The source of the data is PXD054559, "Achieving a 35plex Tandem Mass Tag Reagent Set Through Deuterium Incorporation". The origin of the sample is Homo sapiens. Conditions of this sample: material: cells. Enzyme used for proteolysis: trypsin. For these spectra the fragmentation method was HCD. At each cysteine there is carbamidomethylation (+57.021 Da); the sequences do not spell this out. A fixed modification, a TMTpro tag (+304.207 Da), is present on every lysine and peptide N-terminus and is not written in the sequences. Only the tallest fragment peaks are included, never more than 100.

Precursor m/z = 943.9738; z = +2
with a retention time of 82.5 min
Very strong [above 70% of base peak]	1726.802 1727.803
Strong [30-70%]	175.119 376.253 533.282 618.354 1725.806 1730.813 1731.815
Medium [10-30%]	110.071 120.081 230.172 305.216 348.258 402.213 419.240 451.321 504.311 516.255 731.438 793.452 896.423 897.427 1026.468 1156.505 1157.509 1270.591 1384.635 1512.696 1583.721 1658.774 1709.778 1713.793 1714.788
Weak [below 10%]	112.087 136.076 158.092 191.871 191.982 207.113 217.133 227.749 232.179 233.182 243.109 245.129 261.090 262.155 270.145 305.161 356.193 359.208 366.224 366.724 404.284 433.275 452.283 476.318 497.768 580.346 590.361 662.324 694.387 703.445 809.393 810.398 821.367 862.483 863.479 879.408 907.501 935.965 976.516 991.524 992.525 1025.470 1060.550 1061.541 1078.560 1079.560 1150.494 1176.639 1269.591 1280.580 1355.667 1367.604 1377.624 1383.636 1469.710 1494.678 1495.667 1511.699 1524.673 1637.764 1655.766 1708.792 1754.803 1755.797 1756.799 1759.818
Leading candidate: AQNIMESFENPFR, near certain
Modified residues: only the fixed ones
Elemental formula: C77[13C]7H128N20[15N]2O25S
Precursor mass error: +0.7 ppm
Explained intensity: 39%
Backbone bonds with an ion: 11 of 12
Source protein: Exosome complex component 10 (EXOSC10, Q01780)
Neutral mass: 1885.933 Da
Peak annotations:
- y1, 175.119
- y3, 419.240
- y4, 533.282
- y5, 662.324
- y6, 809.393
- y7, 896.423
- y8, 1025.470
- y9, 1156.505
- y10, 1269.591
- y11, 1383.636
- y12, 1511.699
- b1, 376.253
- b2, 504.311
- b3, 618.354
- b4, 731.438
- b5, 862.483
- b6, 991.524
- b7, 1078.560
- y1-NH3, 158.092
- y2-NH3, 305.161
- y3-NH3, 402.213
- y4-NH3, 516.255
- y7-NH3, 879.408
- y12-NH3, 1494.678
- b7-H2O, 1060.550
- b7-NH3, 1061.541
- a1, 348.258
- a2, 476.318
- a3, 590.361
- a4, 703.445
- QNI internal, 356.193
- imm(R-NH3), 112.087
- imm(F), 120.081
- intact tag, 305.216
- y7 isotope, 897.427
- b6 isotope, 992.525
- b7 isotope, 1079.560